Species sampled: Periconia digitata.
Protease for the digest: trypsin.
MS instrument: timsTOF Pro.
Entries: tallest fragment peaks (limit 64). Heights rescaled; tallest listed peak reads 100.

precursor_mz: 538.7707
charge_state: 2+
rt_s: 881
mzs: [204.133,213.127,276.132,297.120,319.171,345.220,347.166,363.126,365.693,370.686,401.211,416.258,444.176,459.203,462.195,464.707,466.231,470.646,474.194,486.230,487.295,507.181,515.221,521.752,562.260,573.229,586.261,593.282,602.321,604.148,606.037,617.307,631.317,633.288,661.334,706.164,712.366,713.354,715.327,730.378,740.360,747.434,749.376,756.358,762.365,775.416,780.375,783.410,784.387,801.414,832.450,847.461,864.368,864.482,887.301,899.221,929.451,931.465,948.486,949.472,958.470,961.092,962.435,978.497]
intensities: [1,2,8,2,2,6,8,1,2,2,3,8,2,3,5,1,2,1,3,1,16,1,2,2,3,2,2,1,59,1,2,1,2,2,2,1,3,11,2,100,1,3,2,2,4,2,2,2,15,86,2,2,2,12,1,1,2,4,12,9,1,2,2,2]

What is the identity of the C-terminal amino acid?
Arginine, symbol R.

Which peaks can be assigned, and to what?
mz,ion
345.220,y3 +AVR
416.258,y4 +A
487.295,y5 +A
602.321,y6 +D
730.378,y7 +Q
365.693,y7^2+
801.414,y8 +A
401.211,y8^2+
948.486,y9 +F
276.132,b3 +GAF
347.166,b4 +A
712.366,y7-18
713.354,y7-17
783.410,y8-18
784.387,y8-17
466.231,y9-17^2+
573.229,b6-17
319.171,a4
462.195,internal FAQD

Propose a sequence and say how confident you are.
GAFAQDAAAVR
Certainty: almost certain

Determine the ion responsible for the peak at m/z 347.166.
The ion at m/z 347.166 is b4, corresponding to the first 4 residues (GAFA), charge 1+.